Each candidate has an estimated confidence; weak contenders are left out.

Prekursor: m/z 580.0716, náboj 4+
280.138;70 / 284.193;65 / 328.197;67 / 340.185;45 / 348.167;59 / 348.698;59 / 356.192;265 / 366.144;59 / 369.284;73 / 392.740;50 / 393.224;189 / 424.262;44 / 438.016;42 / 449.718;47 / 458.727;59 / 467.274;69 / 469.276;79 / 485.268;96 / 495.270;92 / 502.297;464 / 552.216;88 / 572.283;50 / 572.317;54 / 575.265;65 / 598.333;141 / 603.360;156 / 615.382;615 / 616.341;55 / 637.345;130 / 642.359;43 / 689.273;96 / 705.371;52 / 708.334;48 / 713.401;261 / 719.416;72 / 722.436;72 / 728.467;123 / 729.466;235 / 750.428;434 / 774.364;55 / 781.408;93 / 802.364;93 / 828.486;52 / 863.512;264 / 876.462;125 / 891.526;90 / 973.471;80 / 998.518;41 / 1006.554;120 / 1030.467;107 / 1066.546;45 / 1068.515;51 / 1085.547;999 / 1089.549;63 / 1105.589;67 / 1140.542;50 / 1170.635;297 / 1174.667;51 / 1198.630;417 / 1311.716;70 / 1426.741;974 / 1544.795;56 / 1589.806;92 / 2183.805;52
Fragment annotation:
y4	502.30
y5	615.38
y6	728.47
y7	891.53
y8	1006.55
b3	284.19
b7	719.42
b11	1085.55
b12	1198.63
b13	1311.72
b14	1426.74
b15	1589.81
y4-17	485.27
y8-17^2	495.27
b11-17	1068.52
a12	1170.64
internal LNQ	356.19
internal LLNQ	469.28
Possible sequences:
1. LGLIHANHGGDIIDYLLNQLK (90%)
Modified residues: none | Molecular formula: C105H169N29O30 | Monoisotopic mass: 2316.2590 Da | Bonds covered: 9 of 20 | Protein match: 26S proteasome non-ATPase regulatory subunit 1 (Psmd1, Q3TXS7) | Location: 446-466 | Organism: Mus musculus | Measured neutral mass: 2316.257 Da | Specificity: one end was not made by the enzyme

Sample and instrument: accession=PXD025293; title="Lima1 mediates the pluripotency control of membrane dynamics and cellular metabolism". Sample source (organism): Mus musculus. The sample: treatment: proximity-dependent biotinylation of Lima1 interactors; extract: anti-biotin antibody enrichment of biotinylated peptides. The proteins underwent trypsin digestion. Instrument for these spectra: timsTOF Pro. Multiply charged fragments may be listed at their singly charged m/z, since the data were charge-deconvoluted.